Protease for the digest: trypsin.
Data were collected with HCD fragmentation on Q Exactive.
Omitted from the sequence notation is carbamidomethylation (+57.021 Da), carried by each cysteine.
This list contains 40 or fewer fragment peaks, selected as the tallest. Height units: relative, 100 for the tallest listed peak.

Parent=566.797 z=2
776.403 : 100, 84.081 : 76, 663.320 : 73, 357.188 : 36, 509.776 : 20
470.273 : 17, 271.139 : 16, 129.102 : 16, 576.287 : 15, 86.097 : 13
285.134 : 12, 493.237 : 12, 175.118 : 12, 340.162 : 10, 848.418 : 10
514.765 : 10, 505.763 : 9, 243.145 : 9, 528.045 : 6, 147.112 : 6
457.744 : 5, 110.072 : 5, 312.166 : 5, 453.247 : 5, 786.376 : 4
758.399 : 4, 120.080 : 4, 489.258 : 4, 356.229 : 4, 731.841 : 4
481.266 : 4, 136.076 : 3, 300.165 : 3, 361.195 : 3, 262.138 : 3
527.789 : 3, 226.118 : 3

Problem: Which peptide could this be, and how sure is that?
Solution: NK[+114.0429]LSSGAWR 0.99

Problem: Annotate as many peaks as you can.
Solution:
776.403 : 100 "y(7)", 84.081 : 76 "n/a", 663.320 : 73 "y(6)", 357.188 : 36 "b(2)", 509.776 : 20 "y(8)++"
470.273 : 17 "b(3)", 271.139 : 16 "n/a", 129.102 : 16 "n/a", 576.287 : 15 "y(5)", 86.097 : 13 "imm L/I"
285.134 : 12 "n/a", 493.237 : 12 "n/a", 175.118 : 12 "y(1)", 340.162 : 10 "b(2)-NH3", 848.418 : 10 "n/a"
514.765 : 10 "n/a", 505.763 : 9 "n/a", 243.145 : 9 "n/a", 528.045 : 6 "n/a", 147.112 : 6 "n/a"
457.744 : 5 "n/a", 110.072 : 5 "n/a", 312.166 : 5 "n/a", 453.247 : 5 "b(3)-NH3", 786.376 : 4 "n/a"
758.399 : 4 "y(7)-H2O", 120.080 : 4 "n/a", 489.258 : 4 "y(4)", 356.229 : 4 "internal K[+114.0429]L", 731.841 : 4 "n/a"
481.266 : 4 "n/a", 136.076 : 3 "n/a", 300.165 : 3 "n/a", 361.195 : 3 "y(2)", 262.138 : 3 "n/a"
527.789 : 3 "n/a", 226.118 : 3 "n/a"

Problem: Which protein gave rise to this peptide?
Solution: FYVE, RhoGEF and PH domain-containing protein 2 (Fgd2, Q8BY35), residues 77 to 85.

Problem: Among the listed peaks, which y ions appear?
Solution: y1, y2, y4, y5, y6, y7 and y8.